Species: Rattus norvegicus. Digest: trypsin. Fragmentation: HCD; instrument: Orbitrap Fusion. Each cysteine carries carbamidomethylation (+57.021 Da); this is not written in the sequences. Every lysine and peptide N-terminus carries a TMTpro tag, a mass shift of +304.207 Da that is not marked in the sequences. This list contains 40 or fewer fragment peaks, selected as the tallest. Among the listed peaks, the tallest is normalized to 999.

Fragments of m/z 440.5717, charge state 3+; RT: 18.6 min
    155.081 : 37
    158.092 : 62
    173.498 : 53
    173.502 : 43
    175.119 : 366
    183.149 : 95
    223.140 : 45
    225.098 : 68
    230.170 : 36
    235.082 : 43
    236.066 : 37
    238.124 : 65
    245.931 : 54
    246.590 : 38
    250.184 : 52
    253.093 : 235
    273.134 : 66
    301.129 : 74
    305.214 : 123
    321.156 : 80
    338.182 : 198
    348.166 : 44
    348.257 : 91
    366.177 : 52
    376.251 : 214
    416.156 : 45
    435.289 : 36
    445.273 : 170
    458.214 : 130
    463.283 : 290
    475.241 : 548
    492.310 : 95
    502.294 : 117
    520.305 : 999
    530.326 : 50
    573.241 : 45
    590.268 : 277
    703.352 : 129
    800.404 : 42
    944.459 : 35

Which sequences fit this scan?
#1 ASGPIDHYR (99%)

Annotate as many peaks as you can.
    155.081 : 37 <int. GP>
    158.092 : 62 <y1-NH3>
    173.498 : 53 <none>
    173.502 : 43 <none>
    175.119 : 366 <y1>
    183.149 : 95 <none>
    223.140 : 45 <none>
    225.098 : 68 <int. DH-CO>
    230.170 : 36 <none>
    235.082 : 43 <none>
    236.066 : 37 <none>
    238.124 : 65 <y3++>
    245.931 : 54 <none>
    246.590 : 38 <none>
    250.184 : 52 <none>
    253.093 : 235 <int. DH>
    273.134 : 66 <int. HY-CO>
    301.129 : 74 <int. HY>
    305.214 : 123 <cleaved tag>
    321.156 : 80 <y2-NH3>
    338.182 : 198 <y2>
    348.166 : 44 <none>
    348.257 : 91 <a1>
    366.177 : 52 <int. IDH>
    376.251 : 214 <b1>
    416.156 : 45 <int. DHY>
    435.289 : 36 <a2>
    445.273 : 170 <b2-H2O>
    458.214 : 130 <y3-NH3>
    463.283 : 290 <b2>
    475.241 : 548 <y3>
    492.310 : 95 <a3>
    502.294 : 117 <b3-H2O>
    520.305 : 999 <b3>
    530.326 : 50 <none>
    573.241 : 45 <y4-NH3>
    590.268 : 277 <y4>
    703.352 : 129 <y5>
    800.404 : 42 <y6>
    944.459 : 35 <y8>

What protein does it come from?
Tenascin-R (Tnr, Q05546), residues 708 to 716.

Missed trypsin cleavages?
Zero.